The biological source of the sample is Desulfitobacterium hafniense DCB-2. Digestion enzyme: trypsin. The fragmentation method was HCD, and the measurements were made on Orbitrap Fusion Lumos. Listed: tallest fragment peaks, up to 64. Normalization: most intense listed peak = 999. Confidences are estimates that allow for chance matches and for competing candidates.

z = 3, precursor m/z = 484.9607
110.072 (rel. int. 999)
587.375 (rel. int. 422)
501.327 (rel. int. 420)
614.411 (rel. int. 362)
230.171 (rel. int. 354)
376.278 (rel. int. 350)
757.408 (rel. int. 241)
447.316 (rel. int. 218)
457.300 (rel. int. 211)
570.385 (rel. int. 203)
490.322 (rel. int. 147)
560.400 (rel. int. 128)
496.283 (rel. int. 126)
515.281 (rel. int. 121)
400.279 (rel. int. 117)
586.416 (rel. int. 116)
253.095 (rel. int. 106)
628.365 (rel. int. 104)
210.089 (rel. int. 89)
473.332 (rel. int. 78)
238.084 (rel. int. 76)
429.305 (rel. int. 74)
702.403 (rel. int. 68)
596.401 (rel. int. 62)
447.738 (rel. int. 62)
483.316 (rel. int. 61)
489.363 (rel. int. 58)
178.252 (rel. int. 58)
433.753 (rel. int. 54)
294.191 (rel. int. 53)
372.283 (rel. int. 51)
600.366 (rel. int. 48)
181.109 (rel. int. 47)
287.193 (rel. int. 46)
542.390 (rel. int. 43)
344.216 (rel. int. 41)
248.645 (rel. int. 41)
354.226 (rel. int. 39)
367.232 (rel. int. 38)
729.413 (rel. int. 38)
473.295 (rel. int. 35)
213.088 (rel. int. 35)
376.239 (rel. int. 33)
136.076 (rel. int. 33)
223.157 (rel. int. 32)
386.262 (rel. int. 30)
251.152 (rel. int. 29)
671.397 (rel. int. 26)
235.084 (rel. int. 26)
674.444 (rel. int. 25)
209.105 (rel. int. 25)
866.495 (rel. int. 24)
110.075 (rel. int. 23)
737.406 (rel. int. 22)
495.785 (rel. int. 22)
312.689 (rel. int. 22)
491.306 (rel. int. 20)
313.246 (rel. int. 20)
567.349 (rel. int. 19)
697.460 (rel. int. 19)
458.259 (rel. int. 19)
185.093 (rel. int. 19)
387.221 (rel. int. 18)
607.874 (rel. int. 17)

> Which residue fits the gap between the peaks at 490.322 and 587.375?
Difference 97.053, in line with proline (P) (residue mass 97.053).

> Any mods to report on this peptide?
Yes, this peptide carries a TMT 6/10/11-plex tag on the N-terminus and a TMT 6/10/11-plex tag on K9.

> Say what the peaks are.
376.278 (y1) | 490.322 (y2) | 587.375 (y3) | 294.191 (y3^2) | 702.403 (y4) | 287.193 (b1) | 400.279 (b2) | 501.327 (b3) | 614.411 (b4) | 376.239 (b5^2) | 866.495 (b6) | 433.753 (b6^2) | 473.295 (y2-NH3) | 483.316 (b3-H2O) | 596.401 (b4-H2O) | 367.232 (b5-H2O^2) | 372.283 (a2) | 473.332 (a3) | 586.416 (a4) | 185.093 (internal DP-CO) | 213.088 (internal DP) | 223.157 (internal LH-CO) | 251.152 (internal LH) | 253.095 (internal HD) | 110.072 (immonium H) | 230.171 (cleaved tag)

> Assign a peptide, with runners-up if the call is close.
{"[TMT6plex]-GLTLHDPNK[TMT6plex]": 0.99}

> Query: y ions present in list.
y1, y2, y3 and y4.

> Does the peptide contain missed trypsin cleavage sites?
No.

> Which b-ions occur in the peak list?
b1, b2, b3, b4, b5 and b6.